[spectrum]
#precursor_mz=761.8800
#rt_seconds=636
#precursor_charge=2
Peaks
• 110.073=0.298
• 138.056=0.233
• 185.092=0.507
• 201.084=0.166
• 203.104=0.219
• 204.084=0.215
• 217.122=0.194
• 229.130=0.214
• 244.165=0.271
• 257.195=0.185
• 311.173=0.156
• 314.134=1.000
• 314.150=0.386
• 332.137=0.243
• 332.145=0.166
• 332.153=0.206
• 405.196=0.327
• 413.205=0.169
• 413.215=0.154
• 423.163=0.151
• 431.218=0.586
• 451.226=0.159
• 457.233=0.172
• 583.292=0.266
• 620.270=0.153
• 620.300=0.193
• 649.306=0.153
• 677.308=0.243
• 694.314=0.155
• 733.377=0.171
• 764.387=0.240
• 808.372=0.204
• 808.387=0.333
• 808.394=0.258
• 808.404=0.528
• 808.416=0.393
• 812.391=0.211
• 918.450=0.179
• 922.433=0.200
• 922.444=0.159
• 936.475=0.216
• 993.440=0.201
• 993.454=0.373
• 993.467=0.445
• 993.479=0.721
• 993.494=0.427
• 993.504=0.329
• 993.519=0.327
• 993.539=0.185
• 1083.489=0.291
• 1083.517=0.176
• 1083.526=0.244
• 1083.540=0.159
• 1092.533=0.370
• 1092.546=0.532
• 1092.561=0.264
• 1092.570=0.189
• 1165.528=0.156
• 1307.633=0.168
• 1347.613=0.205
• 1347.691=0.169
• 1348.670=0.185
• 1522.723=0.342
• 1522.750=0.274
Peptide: TTEVVGGAPQHEQIG 90%
Molecular formula: C64H103N19O24
Precursor mass error: +2.0 ppm
Intensity explained: 31%
Organism: Homo sapiens
Neutral mass: 1521.745 Da
Residues whose order the peaks leave open: G6-A8, P9-Q10, H11-G15
Peak annotations: 314.134: b3-H2O, 993.479: y10, 431.218: b4, 1092.546: y11, 185.092: b2-H2O, 110.073: immonium H, 1522.750: p, 583.292: y5, 808.394: y7, 203.104: b2, 918.450: y9-H2O, 413.205: b4-H2O, 332.145: b3, 694.314: y6-NH3

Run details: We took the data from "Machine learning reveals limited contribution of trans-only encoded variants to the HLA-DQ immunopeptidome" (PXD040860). The biological source of the sample is Homo sapiens. Recorded for this sample: run type: fraction series; strain: IHW09090; material: HLA-homozygous B lymphoblastoid cells; medium: RPMI with 15% fetal bovine serum and sodium pyruvate; extract: HLA-DQ-bound peptides (SPVL3 antibody affinity eluate); fraction: RP-HPLC fraction 17. The samples were not digested with a protease. The mass spectrometer used for acquisition was TripleTOF 5600.